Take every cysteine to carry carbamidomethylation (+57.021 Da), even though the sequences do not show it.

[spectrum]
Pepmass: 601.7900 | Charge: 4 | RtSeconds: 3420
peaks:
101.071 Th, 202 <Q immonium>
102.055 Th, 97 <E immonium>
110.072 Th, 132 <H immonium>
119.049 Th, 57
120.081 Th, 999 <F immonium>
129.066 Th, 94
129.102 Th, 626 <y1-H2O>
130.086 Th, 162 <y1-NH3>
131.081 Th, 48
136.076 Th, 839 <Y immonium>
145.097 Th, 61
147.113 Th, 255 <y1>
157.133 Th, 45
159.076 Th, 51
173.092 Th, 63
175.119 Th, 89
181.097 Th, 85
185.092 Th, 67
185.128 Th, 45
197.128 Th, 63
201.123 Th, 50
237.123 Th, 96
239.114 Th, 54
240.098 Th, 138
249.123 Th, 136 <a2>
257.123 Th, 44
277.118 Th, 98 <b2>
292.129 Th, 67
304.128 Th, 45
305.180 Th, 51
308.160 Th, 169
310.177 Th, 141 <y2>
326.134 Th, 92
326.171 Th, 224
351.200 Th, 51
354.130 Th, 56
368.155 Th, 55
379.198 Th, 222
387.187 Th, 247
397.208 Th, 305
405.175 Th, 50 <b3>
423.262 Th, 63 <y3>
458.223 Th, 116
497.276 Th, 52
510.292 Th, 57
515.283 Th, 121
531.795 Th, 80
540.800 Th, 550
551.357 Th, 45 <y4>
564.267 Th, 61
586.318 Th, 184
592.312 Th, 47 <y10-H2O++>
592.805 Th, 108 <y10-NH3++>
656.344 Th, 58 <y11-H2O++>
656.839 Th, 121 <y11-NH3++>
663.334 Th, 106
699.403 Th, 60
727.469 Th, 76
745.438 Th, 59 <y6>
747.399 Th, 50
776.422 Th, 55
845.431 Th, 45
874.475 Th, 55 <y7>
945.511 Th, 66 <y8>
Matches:
  FEQSASNFYQQQAEGHKLYK isolated at M+1 | 85%
  something else | 15%
PTMs: none
Calculated monoisotopic mass: 2402.1291 Da
Order not fixed by the main ion series: F1-E2, S4-Q12, G15-H16

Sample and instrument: The sample analysed here came from Homo sapiens. The sample: material: peripheral blood mononuclear cells; treatment: inflammatory stimulation plus dexamethasone; extract: cytoplasmic proteins. Digestion enzyme: trypsin. Peptides were fragmented with HCD.